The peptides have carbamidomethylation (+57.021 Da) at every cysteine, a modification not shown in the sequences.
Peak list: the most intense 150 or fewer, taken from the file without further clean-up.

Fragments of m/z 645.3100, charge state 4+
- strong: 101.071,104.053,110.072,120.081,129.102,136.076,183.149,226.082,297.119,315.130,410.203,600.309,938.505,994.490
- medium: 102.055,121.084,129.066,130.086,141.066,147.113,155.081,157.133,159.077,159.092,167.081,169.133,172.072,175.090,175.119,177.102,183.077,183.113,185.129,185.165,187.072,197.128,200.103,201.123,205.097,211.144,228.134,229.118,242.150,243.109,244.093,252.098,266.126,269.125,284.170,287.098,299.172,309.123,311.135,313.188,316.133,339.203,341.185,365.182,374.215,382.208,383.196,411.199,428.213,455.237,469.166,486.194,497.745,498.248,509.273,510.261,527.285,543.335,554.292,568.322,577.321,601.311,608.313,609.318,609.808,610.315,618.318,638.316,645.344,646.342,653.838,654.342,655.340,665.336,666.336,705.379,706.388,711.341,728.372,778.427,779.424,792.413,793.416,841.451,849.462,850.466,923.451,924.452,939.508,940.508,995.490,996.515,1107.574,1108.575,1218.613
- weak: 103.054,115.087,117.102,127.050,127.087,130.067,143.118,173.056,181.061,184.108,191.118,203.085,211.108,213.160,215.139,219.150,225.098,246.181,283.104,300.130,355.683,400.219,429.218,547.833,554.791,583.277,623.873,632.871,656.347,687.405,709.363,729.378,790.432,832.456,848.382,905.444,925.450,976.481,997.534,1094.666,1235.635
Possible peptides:
1. ENALVQMADGN(+0.98)QAQLAMSHLNGHK	low, 45%
2. ENALVQMADGNQ(+0.98)AQLAMSHLNGHK	very low, 30%
3. ENALVQ(+0.98)MADGNQAQLAMSHLNGHK	very low, 10%
4. ENALVQMADGNQAQLAMSHLNGHK selected as M+1	very low, 10%
Protein match: Polypyrimidine tract-binding protein 1 (PTBP1, P26599) | Residues: 401-424 | Species: Homo sapiens | Neutral mass: 2577.211 Da
Explained peaks for the leading candidate: 147.113: y1 | 284.170: y2 | 455.237: y4 | 568.322: y5 | 705.379: y6 | 792.413: y7 | 923.451: y8 | 994.490: y9 | 497.745: y9(2+) | 1107.574: y10 | 554.292: y10(2+) | 1235.635: y11 | 618.318: y11(2+) | 653.838: y12(2+) | 244.093: b2 | 315.130: b3 | 428.213: b4 | 527.285: b5 | 655.340: b6 | 129.102: y1-H2O | 130.086: y1-NH3 | 905.444: y8-H2O | 976.481: y9-H2O | 1218.613: y11-NH3 | 609.318: y11-H2O(2+) | 609.808: y11-NH3(2+) | 226.082: b2-H2O | 297.119: b3-H2O | 410.203: b4-H2O | 509.273: b5-H2O | 510.261: b5-NH3 | 638.316: b6-NH3 | 102.055: a1 | 400.219: a4 | 299.172: internal NAL | 313.188: internal AQL | 101.071: immonium Q | 104.053: immonium M | 110.072: immonium H | 316.133: b3+i | 429.218: b4+i | 498.248: y9(2+)+i | 554.791: y10(2+)+i | 610.315: y11-NH3(2+)+i | 654.342: y12(2+)+i | 656.347: b6+i | 706.388: y6+i | 793.416: y7+i | 924.452: y8+i | 925.450: y8+2i | 995.490: y9+i | 1108.575: y10+i

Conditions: The analysed material came from Homo sapiens. Recorded for this sample: material: peripheral blood mononuclear cells; treatment: untreated control; extract: nuclear proteins; method: Q Exactive LC-MS/MS. The protease here was trypsin. Fragment ions were generated by HCD.